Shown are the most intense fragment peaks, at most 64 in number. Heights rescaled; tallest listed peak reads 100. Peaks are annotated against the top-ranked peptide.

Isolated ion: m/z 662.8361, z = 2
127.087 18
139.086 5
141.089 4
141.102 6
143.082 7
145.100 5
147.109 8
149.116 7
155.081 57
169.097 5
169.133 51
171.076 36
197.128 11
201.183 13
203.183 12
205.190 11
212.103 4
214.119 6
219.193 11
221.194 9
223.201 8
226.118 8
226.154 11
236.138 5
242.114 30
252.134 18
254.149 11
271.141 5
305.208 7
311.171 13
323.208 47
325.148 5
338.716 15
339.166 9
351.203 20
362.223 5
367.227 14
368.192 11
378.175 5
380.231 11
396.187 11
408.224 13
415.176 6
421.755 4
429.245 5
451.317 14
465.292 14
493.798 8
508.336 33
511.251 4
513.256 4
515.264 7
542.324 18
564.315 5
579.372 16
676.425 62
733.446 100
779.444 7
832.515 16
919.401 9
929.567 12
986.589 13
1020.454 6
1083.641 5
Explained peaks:
ion	m/z
y7	919.40
y3-17	415.18
Top candidate: (itraq8)-TPENFPC(cam)R, probability 60%
Neutral mass: 1323.658 Da

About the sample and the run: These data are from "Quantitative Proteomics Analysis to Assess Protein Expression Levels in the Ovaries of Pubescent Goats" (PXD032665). Source organism: Capra hircus. Experimental condition: strain: Anhui white goat; material: ovary; itraq mix: prepubertal and pubertal ovaries. Proteolytic enzyme: trypsin. The instrument in this experiment was Q Exactive HF.